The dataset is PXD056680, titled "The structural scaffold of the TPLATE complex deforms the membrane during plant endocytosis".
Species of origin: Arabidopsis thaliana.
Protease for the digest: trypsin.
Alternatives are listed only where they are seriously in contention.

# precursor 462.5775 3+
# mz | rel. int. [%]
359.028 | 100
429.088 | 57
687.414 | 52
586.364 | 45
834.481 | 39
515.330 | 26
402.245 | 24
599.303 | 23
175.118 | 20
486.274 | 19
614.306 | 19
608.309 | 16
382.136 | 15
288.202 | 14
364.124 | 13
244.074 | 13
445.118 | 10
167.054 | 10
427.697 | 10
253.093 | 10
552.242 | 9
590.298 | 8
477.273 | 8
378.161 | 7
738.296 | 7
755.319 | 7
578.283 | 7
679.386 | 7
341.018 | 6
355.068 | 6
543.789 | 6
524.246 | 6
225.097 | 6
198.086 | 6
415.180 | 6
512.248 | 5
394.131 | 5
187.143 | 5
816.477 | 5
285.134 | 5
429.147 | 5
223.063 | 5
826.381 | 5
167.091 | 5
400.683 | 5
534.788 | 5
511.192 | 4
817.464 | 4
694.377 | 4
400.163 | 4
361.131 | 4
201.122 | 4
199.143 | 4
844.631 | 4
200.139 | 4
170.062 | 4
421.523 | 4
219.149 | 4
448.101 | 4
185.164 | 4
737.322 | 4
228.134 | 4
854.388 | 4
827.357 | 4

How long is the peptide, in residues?
The peptide is 11 residues long.

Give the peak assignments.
{"y6": 687.41, "y5": 586.36, "y7": 834.48, "y4": 515.33, "y3": 402.25, "y10-H2O^2+": 599.30, "y1": 175.12, "y8^2+": 486.27, "y10^2+": 608.31, "int(EDH)": 382.14, "y2": 288.20, "int(EDH-H2O)": 364.12, "int(DH)": 253.09, "b4": 552.24, "y8-H2O^2+": 477.27, "y9^2+": 543.79, "a4": 524.25, "int(DH-CO)": 225.10, "b3": 415.18, "y7-H2O": 816.48, "int(HF)": 285.13, "b6^2+": 400.68, "y9-H2O^2+": 534.79, "y7-NH3": 817.46, "int(DHF)": 400.16, "int(LN-CO)": 200.14, "int(LN)": 228.13}

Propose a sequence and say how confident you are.
(cam)-IEDHFTALNLR, probability 0.90

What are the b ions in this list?
b3, b4 and b6.

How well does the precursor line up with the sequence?
Expected m/z 462.5772; deviation +0.5 ppm.

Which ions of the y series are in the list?
y1, y2, y3, y4, y5, y6, y7, y8, y9 and y10.